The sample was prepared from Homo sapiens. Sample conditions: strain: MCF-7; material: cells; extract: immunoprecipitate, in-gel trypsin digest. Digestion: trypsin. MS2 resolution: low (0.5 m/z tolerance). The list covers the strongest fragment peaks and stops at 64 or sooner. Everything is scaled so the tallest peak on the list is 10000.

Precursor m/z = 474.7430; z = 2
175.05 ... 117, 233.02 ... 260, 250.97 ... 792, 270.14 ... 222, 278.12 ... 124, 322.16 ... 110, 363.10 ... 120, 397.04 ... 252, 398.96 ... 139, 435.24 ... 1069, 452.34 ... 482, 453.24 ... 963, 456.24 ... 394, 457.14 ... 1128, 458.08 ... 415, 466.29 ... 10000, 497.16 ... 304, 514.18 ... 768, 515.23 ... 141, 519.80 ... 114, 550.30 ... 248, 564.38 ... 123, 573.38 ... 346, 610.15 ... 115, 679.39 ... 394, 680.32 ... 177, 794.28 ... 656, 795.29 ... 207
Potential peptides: {"[+26.0157]-KDEDLFR": "leaning, 80%"}
Precursor neutral mass: 947.471 Da
Labelled peaks: 435.24 [y3]; 514.18 [b4]; 794.28 [y6]; 679.39 [y5]; 497.16 [b4-NH3]; 550.30 [y4]; 270.14 [b2]; 795.29 [y6 isotope]; 680.32 [y5 isotope]; 515.23 [b4 isotope]; 175.05 [y1]; 322.16 [y2]